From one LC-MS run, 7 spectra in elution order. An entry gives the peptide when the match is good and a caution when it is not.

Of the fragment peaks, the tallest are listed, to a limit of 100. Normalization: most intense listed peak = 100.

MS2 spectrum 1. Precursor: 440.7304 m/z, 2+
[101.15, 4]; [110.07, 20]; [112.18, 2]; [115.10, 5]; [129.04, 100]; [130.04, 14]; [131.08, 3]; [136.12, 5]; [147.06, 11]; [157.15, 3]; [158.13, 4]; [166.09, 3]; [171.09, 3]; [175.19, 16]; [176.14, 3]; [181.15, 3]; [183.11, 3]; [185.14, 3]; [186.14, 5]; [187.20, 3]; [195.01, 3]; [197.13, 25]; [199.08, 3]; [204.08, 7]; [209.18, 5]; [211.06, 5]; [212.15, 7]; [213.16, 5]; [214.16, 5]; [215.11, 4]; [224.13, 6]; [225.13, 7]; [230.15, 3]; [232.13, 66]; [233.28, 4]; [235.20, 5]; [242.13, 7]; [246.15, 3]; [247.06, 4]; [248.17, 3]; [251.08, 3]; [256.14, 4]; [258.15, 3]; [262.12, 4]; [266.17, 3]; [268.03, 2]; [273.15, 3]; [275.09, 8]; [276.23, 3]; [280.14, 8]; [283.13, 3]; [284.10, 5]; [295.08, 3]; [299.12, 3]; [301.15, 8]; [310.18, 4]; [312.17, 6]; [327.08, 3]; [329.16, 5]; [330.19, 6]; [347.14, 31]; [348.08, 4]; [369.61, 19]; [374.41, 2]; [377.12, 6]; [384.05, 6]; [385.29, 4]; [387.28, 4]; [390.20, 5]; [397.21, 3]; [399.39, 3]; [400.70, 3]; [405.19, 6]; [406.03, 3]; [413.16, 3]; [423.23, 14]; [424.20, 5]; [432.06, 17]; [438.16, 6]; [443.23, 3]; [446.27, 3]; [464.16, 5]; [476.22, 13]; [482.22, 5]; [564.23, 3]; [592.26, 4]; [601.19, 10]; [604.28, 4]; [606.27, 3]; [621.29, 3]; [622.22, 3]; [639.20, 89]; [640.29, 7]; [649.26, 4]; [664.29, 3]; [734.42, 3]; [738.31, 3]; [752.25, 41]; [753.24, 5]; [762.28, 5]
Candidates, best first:
#1 KIYEN(+0.98)GR (secure, 99%)
What each peak is:
101.15  a1
136.12  immonium Y
175.19  y1
224.13  b2-H2O
225.13  b2-NH3
232.13  y2
242.13  b2
329.16  y3-H2O
347.14  y3
387.28  b3-H2O
405.19  b3
476.22  y4
639.20  y5
640.29  y5 13C
649.26  b5
752.25  y6
753.24  y6 13C

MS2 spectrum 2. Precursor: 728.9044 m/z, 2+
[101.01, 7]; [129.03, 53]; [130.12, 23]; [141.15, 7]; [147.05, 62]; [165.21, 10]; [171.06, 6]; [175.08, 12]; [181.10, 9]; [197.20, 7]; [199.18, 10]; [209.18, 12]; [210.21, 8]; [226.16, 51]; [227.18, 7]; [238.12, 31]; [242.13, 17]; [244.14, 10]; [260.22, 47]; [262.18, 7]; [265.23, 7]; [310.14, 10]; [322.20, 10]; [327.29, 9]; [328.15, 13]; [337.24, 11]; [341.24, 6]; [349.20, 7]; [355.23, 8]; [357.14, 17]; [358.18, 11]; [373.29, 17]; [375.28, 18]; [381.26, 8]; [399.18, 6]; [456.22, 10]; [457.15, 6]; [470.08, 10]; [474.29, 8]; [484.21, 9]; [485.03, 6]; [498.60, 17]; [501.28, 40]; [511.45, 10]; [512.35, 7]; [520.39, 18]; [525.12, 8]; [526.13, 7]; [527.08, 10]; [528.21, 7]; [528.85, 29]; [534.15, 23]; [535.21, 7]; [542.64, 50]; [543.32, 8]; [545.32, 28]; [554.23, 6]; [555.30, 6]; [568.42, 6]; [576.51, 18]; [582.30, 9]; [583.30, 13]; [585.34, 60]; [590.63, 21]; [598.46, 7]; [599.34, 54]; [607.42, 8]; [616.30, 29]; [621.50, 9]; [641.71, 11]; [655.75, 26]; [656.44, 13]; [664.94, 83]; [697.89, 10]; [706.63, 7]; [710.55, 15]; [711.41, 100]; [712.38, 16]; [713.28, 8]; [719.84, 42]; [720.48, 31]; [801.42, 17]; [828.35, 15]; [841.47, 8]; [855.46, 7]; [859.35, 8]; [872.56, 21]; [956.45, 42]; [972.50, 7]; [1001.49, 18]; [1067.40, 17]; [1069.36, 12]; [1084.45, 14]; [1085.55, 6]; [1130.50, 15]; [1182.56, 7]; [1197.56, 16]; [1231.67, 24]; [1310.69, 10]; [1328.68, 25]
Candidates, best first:
#1 KPTEEAK(+57.02)DGALIK (favoured, 75%)
#2 another sequence or form (outside chance, 25%)
What each peak is:
101.01  a1
129.03  y1-H2O
147.05  y1
209.18  b2-NH3
226.16  b2
260.22  y2
310.14  b3-NH3
327.29  b3
355.23  y3-H2O
373.29  y3
456.22  b4
501.28  y5
585.34  b5
598.46  y6-H2O
599.34  b11++ or y6-NH3
607.42  y11-H2O++
616.30  y6 or y11++
664.94  y12++
719.84  precursor-H2O++
801.42  y7
841.47  b7
855.46  y8-NH3
872.56  y8
956.45  b8
1001.49  y9
1067.40  b10-NH3
1084.45  b10
1085.55  b10 13C
1130.50  y10
1197.56  b11
1231.67  y11
1310.69  b12
1328.68  y12

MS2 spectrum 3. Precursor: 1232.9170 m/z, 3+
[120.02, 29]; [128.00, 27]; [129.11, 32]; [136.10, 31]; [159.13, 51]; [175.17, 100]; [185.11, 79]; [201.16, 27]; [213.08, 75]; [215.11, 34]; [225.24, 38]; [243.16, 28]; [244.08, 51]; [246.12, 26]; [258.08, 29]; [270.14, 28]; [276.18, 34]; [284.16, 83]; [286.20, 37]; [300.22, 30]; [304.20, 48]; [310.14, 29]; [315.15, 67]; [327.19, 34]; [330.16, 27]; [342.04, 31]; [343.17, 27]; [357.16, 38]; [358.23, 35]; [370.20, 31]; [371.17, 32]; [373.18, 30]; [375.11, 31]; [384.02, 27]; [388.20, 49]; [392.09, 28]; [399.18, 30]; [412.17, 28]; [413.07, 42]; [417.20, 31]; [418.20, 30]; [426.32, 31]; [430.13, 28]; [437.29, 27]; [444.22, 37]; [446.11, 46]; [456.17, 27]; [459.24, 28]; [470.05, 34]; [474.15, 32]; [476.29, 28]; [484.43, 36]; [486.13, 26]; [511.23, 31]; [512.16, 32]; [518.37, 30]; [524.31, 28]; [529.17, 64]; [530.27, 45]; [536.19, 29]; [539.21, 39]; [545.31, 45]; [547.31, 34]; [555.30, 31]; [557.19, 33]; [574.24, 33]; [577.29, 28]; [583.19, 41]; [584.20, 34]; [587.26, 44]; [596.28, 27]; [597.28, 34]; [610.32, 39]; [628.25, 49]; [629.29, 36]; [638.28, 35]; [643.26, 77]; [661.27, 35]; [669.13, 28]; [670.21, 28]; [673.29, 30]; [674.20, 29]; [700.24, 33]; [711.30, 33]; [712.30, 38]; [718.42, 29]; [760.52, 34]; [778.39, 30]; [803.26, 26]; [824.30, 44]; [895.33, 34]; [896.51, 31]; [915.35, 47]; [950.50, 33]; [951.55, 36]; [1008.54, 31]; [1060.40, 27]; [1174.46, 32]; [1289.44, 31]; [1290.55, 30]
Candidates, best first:
#1 VIAADYDNQVDEFSLDAPIVTHDSQQWSNYVR at M+1 (probable, 90%)
What each peak is:
120.02  immonium F
136.10  immonium Y
159.13  immonium W
175.17  y1
185.11  a2
213.08  b2
284.16  b3
437.29  y3
638.28  y5
824.30  y6
1008.54  y17++

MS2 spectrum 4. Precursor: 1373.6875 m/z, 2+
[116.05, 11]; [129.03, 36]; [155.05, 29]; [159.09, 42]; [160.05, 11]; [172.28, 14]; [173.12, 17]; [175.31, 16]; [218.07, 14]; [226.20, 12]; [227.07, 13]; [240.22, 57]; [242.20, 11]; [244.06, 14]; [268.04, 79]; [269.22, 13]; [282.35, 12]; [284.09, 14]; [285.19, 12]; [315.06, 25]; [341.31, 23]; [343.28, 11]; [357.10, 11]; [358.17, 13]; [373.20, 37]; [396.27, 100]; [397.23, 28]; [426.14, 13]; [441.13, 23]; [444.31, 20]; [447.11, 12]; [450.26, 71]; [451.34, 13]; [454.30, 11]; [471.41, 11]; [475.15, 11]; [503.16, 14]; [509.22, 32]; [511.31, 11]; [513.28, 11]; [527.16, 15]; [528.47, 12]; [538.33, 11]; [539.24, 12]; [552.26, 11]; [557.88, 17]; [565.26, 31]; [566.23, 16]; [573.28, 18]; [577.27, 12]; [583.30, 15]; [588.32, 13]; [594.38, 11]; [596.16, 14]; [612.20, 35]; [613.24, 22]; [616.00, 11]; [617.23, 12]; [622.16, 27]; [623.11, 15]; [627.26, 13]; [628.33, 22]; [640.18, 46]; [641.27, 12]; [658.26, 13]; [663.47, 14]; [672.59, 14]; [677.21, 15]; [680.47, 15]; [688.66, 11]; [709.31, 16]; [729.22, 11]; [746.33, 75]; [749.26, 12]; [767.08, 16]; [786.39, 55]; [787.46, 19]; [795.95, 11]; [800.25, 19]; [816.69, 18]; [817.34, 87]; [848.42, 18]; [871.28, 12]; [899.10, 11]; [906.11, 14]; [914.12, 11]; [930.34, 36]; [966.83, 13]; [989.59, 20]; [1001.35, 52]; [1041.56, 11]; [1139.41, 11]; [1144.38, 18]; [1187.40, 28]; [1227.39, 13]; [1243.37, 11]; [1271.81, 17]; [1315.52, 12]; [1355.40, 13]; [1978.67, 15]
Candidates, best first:
#1 EGWPGIKPEILGGFQQQLSDDFQR at M+1 (favoured, 75%)
#2 another sequence or form (outside chance, 25%)
What each peak is:
175.31  y1
373.20  b3
450.26  y3
451.34  y3 13C
509.22  b5-H2O
527.16  b5
565.26  y4
622.16  b6-H2O
640.18  b6
641.27  b6 13C
680.47  y5
749.26  y6-H2O
848.42  b8-NH3
989.59  y17++
1187.40  y21++

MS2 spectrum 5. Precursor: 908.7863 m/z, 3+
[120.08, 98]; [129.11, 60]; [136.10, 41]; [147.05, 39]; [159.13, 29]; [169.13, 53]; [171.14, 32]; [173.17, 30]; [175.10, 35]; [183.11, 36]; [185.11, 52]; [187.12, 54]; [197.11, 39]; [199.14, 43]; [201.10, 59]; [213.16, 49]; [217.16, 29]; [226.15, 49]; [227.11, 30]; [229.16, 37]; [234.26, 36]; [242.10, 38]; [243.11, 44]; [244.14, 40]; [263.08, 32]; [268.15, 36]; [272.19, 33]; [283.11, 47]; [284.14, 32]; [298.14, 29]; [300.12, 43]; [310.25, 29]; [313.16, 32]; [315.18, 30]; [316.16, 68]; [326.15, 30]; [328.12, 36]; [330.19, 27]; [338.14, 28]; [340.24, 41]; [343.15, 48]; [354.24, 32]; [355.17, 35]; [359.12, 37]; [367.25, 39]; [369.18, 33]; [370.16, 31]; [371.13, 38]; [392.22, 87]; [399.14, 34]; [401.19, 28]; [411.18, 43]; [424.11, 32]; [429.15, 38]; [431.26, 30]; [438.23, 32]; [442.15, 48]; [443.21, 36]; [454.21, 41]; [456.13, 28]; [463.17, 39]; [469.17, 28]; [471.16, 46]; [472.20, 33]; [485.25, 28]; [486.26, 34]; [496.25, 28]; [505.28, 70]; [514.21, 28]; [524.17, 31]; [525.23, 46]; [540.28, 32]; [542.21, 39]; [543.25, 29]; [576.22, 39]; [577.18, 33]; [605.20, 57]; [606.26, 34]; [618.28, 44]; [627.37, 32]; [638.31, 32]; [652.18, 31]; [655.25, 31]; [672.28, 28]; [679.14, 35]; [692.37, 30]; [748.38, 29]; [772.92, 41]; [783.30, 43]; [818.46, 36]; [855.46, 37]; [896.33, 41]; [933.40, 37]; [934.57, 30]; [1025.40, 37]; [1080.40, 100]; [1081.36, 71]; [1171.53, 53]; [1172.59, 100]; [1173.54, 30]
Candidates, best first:
#1 MGPGQALQLFDGSNQVFDAEIISASK at M+1 (secure, 99%)
What each peak is:
120.08  immonium F
129.11  y1-H2O
147.05  y1
217.16  y2-NH3
234.26  y2
343.15  b4
392.22  y4
471.16  b5
505.28  y5
514.21  a6
542.21  b6
618.28  y6
655.25  b7
772.92  b15++
783.30  b8 or y15++
818.46  y8
896.33  b9 or b17++
933.40  y9
1080.40  y10
1081.36  y10 13C

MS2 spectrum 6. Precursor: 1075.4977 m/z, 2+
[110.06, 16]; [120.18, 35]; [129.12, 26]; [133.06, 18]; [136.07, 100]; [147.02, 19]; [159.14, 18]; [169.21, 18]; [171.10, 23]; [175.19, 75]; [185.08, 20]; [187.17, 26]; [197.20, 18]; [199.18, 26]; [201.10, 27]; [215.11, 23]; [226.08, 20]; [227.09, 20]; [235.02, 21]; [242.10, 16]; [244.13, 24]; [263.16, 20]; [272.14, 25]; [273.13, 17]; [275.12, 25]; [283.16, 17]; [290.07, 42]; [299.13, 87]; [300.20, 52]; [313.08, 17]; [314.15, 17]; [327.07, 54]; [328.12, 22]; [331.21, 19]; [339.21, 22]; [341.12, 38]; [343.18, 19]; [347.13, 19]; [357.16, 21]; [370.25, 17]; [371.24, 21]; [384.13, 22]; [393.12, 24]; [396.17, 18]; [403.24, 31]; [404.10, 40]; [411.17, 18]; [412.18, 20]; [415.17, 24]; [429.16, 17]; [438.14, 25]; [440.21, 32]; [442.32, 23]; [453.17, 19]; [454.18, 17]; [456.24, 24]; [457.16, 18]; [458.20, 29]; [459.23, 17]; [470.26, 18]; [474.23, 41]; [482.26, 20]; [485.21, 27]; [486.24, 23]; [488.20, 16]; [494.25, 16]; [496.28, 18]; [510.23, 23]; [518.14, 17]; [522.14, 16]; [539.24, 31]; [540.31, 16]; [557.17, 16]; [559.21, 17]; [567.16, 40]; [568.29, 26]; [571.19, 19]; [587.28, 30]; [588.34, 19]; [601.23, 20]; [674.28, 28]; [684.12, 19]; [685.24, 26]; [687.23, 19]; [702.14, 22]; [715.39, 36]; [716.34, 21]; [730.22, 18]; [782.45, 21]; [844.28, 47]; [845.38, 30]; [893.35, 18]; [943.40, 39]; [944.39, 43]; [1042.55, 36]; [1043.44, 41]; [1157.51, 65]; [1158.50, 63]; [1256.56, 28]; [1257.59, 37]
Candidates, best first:
#1 YYGGC(+57.02)EYVDVVEQLAIDR at M+1 (probable, 85%)
#2 another sequence or form (outside chance, 15%)
What each peak is:
175.19  y1
290.07  y2
299.13  a2
327.07  b2
384.13  b3
403.24  y3
456.24  y4-H2O
474.23  y4
587.28  y5
601.23  b5
715.39  y6
716.34  y6 13C
730.22  b6
844.28  y7
845.38  y7 13C
893.35  b7
943.40  y8
1042.55  y9
1157.51  y10
1256.56  y11

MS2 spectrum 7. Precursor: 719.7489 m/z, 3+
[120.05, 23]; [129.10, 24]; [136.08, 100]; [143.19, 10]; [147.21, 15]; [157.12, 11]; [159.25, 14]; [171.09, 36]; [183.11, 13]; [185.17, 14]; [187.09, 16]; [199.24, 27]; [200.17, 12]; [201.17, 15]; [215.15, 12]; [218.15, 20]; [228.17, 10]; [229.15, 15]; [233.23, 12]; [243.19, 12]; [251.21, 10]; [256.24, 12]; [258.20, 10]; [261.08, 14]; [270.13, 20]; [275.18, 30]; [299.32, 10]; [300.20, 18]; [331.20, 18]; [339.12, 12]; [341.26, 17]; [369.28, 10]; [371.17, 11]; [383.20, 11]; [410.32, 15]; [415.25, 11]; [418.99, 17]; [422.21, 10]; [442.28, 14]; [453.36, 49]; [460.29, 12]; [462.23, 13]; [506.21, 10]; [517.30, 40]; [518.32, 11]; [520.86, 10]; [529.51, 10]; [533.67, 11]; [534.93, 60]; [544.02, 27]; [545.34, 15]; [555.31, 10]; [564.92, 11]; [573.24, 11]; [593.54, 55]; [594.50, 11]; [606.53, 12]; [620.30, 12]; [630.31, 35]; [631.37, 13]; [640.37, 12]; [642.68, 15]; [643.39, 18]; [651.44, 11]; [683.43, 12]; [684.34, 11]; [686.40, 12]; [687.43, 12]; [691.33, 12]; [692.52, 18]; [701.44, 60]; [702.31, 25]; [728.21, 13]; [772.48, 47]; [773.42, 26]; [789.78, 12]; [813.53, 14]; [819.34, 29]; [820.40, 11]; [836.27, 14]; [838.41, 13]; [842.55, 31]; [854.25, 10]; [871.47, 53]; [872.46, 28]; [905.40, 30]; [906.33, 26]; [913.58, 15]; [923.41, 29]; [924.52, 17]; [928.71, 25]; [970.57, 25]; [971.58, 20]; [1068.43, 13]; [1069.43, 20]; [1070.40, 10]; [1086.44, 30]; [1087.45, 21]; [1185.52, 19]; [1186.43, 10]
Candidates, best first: unknown

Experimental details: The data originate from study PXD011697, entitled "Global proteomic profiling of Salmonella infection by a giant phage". Species: Salmonella phage SPN3US. Recorded for this sample: material: cells; medium: M9CA medium with glucose. Peptides were generated by digestion with trypsin. For these measurements the instrument was Orbitrap Fusion Lumos. MS2 resolution: low (0.5 m/z tolerance).